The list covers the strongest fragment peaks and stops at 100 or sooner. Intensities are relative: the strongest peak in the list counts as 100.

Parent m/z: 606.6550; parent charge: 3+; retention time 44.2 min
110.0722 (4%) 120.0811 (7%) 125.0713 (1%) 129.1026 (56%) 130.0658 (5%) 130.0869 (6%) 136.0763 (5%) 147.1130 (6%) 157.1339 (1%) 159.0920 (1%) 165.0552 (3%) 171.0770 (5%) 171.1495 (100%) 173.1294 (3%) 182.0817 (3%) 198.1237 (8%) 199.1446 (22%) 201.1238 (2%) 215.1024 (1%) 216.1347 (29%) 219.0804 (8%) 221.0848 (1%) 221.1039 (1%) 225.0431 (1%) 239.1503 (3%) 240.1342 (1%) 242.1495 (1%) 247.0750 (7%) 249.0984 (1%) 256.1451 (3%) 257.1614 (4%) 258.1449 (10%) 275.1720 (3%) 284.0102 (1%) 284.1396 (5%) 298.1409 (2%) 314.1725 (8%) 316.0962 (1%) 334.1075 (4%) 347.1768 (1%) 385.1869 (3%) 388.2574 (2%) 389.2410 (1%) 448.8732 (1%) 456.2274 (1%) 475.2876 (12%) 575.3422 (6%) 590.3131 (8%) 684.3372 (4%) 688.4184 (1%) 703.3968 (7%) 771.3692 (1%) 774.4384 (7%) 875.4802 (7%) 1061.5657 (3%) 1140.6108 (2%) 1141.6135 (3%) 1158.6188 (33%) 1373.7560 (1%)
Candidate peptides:
  VVDMSKPWTALDSLQK	near certain
Formula: C81H132N20O25S
Precursor mass error: +2.1 ppm
Bond coverage: 13 of 15
Protein match: Cytoplasmic dynein 1 light intermediate chain 1 (DYNC1LI1, Q9Y6G9)
Location: 149-164
Measured neutral mass: 1816.943 Da
Order not shown by the fragments: S5-K6
Identified fragments: 147.1130 y1 +K, 275.1720 y2 +Q, 388.2574 y3 +L, 475.2876 y4 +S, 590.3131 y5 +D, 703.3968 y6 +L, 774.4384 y7 +A, 875.4802 y8 +T, 1061.5657 y9 +W, 1158.6188 y10 +P, 1373.7560 y12 +SK, 199.1446 b2 +VV, 314.1725 b3 +D, 129.1026 y1-H2O, 130.0869 y1-NH3, 257.1614 y2-H2O, 258.1449 y2-NH3, 1140.6108 y10-H2O, 171.1495 a2, 173.1294 internal-SL-CO, 198.1237 internal-SK-H2O, 201.1238 internal-SL, 215.1024 internal-VD, 216.1347 internal-SK, 219.0804 internal-MS, 242.1495 internal-LQ, 247.0750 internal-DM, 256.1451 internal-PW-CO, 284.1396 internal-PW, 316.0962 internal-DMS-H2O, 334.1075 internal-DMS, 347.1768 internal-MSK, 385.1869 internal-PWT, 456.2274 internal-PWTA, 684.3372 internal-PWTALD, 159.0920 imm(W)

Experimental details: Sample origin: Homo sapiens. Fragmentation method: HCD.